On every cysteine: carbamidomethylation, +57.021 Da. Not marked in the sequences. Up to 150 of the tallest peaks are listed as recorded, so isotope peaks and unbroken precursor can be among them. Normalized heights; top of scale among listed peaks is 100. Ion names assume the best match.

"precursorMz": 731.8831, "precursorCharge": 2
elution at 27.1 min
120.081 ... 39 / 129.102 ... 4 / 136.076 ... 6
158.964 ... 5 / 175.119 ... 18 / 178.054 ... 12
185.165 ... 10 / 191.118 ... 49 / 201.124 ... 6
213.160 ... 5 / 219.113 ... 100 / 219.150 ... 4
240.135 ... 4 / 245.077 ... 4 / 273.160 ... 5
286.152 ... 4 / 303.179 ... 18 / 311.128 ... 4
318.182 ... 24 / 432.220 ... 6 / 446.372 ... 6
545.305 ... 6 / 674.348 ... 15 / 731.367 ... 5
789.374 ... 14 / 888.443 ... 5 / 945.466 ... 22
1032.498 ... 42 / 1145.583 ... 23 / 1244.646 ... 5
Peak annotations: 120.081 = Imm-F | 175.119 = y1 | 185.165 = int. VL-CO | 191.118 = a2 | 201.124 = int. LS | 213.160 = int. VL | 219.113 = b2 | 245.077 = int. DE | 286.152 = y2-NH3 | 303.179 = y2 | 318.182 = b3 | 432.220 = y3 | 545.305 = y4 | 674.348 = y5 | 789.374 = y6 | 888.443 = y7 | 945.466 = y8 | 1032.498 = y9 | 1145.583 = y10 | 1244.646 = y11
Leading candidate: AFVLSGVDELEQR (0.99)
Modified residues: none | Molecular formula: C64H103N17O22 | Calculated monoisotopic mass: 1461.7464 Da | Precursor mass error: +3.6 ppm | Backbone bonds with an ion: 11 of 12 | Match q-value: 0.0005 | Protein: von Willebrand factor (VWF, A0A9L0R734) | Position in protein: 1553-1565 | Measured neutral mass: 1461.752 Da | Order not fixed by the main ion series: A1-F2

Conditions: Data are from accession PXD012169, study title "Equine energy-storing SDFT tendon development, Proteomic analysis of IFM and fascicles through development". Sample: Equus caballus. Recorded for this sample: material: superficial digital flexor tendon interfascicular matrix; time: foetus (6-9 months gestation). Proteolysis: trypsin. The spectra were recorded on Q Exactive.